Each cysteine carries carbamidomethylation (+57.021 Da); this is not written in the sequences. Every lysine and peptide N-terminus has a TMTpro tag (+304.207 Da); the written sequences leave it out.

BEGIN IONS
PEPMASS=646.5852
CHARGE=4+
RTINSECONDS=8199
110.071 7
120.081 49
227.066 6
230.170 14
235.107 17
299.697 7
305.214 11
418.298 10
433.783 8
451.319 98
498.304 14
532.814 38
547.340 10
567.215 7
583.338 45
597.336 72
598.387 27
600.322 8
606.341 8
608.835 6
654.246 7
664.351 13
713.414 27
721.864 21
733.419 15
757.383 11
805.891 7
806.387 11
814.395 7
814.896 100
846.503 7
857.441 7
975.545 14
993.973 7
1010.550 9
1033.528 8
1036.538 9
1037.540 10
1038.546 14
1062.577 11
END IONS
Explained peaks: 110.071 immonium H, 120.081 immonium F, 299.697 y2++, 305.214 tag ion, 418.298 b1+, 451.319 y1+, 547.340 b2+, 598.387 y2+, 600.322 b7++, 664.351 b8++, 713.414 y3+, 721.864 b9++, 733.419 b3+, 757.383 b10++, 805.891 b11-H2O++, 806.387 b11-NH3++, 814.896 b11++, 846.503 b4+, 975.545 b5+, 1062.577 b6+
First choice: IEWLESHQDADIEDFK (prob. 0.99)
Mods: only the fixed ones; Formula: C104[13C]14H177N23[15N]4O37; Calculated mass: 2582.3150 Da; Precursor error: -1.3 ppm; Share of listed intensity explained: 60%; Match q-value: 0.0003; Organism: Mus musculus; Neutral mass: 2582.312 Da

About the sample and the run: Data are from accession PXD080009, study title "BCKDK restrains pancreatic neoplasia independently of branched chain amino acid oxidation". Species: Mus musculus. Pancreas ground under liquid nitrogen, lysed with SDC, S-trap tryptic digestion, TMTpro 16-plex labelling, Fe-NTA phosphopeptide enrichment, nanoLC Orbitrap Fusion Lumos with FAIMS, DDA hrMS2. The sample: material: pancreas tissue; extract: phosphopeptide enrichment (Fe-NTA). For digestion, trypsin was used. Fragmentation was carried out by HCD, with Orbitrap Fusion Lumos as the instrument.